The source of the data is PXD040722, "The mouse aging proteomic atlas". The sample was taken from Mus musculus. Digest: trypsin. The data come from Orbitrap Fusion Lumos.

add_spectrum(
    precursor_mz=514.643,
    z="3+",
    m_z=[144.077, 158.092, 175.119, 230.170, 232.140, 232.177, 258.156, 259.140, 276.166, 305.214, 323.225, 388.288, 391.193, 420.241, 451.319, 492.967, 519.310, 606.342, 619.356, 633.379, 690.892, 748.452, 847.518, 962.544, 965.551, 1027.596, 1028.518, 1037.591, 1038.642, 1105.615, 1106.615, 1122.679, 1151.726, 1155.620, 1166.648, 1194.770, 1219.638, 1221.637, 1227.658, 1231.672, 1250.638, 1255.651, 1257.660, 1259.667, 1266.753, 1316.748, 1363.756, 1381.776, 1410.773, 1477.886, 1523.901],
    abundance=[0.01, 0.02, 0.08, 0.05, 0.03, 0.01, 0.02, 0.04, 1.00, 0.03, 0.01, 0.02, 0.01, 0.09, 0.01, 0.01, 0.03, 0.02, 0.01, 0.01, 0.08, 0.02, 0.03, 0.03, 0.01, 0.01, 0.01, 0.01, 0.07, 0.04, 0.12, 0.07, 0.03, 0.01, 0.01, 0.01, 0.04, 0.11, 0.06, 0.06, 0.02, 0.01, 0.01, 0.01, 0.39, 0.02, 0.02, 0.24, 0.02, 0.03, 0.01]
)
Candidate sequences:
* [TMTpro]-DVSK[TMTpro]IDTR	almost certain
Mods: a TMTpro tag on the N-terminus and a TMTpro tag on K4 | Theoretical neutral mass: 1540.9070 Da | Share of listed intensity explained: 60% | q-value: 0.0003 | Source protein: 2-Hydroxyacid oxidase 2 (Hao2, Q9NYQ2) | Protein's organism: Mus musculus | Precursor neutral mass: 1540.907 Da
Peak identities: y1-NH3 at 158.092 | y1 at 175.119 | y2-H2O at 258.156 | y2-NH3 at 259.140 | y2 at 276.166 | intact tag at 305.214 | y3 at 391.193 | b1 at 420.241 | b2 at 519.310 | b3 at 606.342 | SK[TMTpro]ID internal at 748.452 | b4 at 1038.642 | y7 at 1122.679 | b5 at 1151.726 | b6 at 1266.753